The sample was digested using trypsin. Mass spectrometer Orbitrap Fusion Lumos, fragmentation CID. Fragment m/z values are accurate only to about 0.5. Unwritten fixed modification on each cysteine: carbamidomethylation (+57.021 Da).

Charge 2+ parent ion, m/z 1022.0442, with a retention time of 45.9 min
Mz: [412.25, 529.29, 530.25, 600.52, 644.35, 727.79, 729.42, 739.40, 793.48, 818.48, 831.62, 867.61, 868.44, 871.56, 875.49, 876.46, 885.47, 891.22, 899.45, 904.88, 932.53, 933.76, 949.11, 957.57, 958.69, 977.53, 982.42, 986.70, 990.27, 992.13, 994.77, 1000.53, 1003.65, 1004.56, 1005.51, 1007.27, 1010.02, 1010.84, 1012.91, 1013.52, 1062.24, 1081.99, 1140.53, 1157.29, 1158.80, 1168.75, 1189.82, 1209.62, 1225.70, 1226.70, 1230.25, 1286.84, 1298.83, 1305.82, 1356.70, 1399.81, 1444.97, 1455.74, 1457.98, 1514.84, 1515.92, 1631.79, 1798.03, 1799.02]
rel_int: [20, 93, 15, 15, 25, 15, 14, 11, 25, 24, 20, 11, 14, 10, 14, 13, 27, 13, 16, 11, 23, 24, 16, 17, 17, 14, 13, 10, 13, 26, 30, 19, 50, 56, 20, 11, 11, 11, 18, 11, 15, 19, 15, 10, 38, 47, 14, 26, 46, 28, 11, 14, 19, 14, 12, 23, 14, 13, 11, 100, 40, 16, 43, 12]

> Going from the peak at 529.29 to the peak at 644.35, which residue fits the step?
Measured gap 115.06 versus residue mass 115.03: a match to aspartate (D).

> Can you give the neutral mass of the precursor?
2042.074 Da, found by subtracting 1.00728 from the m/z and multiplying the difference by 2.

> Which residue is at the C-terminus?
That is lysine (K).

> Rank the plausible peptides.
KIAVSSTMGPSVQIDPADVK
Conf.: 99%

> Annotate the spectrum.
412.25 (b4); 529.29 (y5); 530.25 (y5 isotope); 644.35 (y6); 729.42 (y14++); 739.40 (y7-H2O); 818.48 (b8); 868.44 (y8-NH3); 875.49 (b9); 885.47 (y8); 949.11 (b19++ or y19-H2O++); 1158.80 (b12); 1168.75 (y11); 1225.70 (y12); 1226.70 (y12 isotope); 1286.84 (b13); 1356.70 (y13); 1399.81 (b14); 1514.84 (b15); 1515.92 (b15 isotope); 1631.79 (y16); 1798.03 (b18); 1799.02 (b18 isotope)

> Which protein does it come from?
Large ribosomal subunit protein uL1 (rplA, U1GDZ8), residues 210 to 229.

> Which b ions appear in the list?
b4, b8, b9, b12, b13, b14, b15 and b18.

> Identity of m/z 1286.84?
The identity of the m/z 1286.84 peak is b13: the first 13 residues (KIAVSSTMGPSVQ), charge 1+.